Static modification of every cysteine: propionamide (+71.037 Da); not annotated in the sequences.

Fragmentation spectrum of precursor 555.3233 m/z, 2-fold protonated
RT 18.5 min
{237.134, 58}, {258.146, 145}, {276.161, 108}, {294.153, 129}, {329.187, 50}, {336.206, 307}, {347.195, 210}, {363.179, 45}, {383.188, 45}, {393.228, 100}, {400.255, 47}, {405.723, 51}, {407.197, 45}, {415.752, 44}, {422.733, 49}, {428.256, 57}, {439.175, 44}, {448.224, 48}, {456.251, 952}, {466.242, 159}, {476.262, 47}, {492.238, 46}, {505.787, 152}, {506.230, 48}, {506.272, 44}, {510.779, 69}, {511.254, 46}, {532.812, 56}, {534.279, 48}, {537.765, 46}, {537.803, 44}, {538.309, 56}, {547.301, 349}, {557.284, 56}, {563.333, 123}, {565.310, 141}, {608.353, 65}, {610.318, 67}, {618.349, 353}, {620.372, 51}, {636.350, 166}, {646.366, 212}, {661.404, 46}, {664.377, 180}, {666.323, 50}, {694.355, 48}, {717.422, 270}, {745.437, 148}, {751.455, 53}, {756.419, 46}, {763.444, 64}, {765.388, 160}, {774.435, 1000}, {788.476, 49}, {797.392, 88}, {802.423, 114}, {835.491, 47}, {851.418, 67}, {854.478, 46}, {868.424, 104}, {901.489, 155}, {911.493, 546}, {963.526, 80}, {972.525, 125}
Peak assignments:
m/z 347.195: y3 +AEK
m/z 547.301: y5 +TV
m/z 618.349: y6 +A
m/z 717.422: y7 +V
m/z 774.435: y8 +G
m/z 911.493: y9 +H
m/z 456.251: y9 2+
m/z 505.787: y10 2+ +V
m/z 336.206: b3 +VVH
m/z 393.228: b4 +G
m/z 563.333: b6 +VA
m/z 664.377: b7 +T
m/z 763.444: b8 +V
m/z 963.526: b10 +AE
m/z 258.146: y2-H2O
m/z 329.187: y3-H2O
m/z 428.256: y4-H2O
m/z 756.419: y8-H2O
m/z 646.366: b7-H2O
m/z 745.437: b8-H2O
m/z 237.134: int. VH
Call: VVHGVATVAEK (99%)
PTMs: none | Calculated mass: 1108.6241 Da | Precursor mass error: +7.2 ppm | Matched intensity: 64% | Measured neutral mass: 1108.632 Da | Specificity: one end was not made by the enzyme | Stretches of unproven order: A9-E10

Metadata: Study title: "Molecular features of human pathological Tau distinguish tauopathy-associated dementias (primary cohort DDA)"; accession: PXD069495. Species sampled: Homo sapiens. Sample details: material: cerebral cortex; clinical group: Alzheimer disease; extract: sarkosyl-insoluble fraction. The proteins had been digested by trypsin. Mass spectrometer used: timsTOF Pro.